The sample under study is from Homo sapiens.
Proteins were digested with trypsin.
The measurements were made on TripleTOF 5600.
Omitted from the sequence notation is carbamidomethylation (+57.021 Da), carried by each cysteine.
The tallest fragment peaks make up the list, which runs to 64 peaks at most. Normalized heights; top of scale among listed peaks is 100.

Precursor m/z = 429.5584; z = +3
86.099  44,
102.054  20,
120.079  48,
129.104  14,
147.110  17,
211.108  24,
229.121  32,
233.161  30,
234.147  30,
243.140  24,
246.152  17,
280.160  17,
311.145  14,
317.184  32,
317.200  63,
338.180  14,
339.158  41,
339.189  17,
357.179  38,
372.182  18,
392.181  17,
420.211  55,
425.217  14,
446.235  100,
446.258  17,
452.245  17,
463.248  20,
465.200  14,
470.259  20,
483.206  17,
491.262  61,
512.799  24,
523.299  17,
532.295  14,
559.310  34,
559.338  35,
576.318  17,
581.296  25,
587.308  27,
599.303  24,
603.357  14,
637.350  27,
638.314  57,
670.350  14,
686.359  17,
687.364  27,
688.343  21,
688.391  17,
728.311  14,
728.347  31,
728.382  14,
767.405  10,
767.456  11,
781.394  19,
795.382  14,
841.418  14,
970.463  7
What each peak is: {"imm. L/I": 86.099, "a(1)": 102.054, "b(2)-H2O": 211.108, "b(2)": 229.121, "y(2)": 246.152, "y(5)^2": 280.160, "b(3)": 357.179, "y(4)": 446.235, "b(4)-H2O": 452.245, "b(4)": 470.259, "y(5)": 559.310, "b(5)-H2O": 581.296, "b(5)": 599.303, "y(6)-H2O": 670.350, "b(6)": 728.347, "b(7)": 841.418, "b(8)": 970.463}
Possible identities: {"EVQLEELEAAR": "secure, 99%"}
Modifications: none; Calculated mass: 1285.6514 Da; Precursor error: +1.5 ppm; Share of listed intensity explained: 33%; Bond coverage: 8 of 10; Protein: Galactokinase (GALK1, P51570); Protein positions: 257-267; Species: Homo sapiens; Neutral mass: 1285.653 Da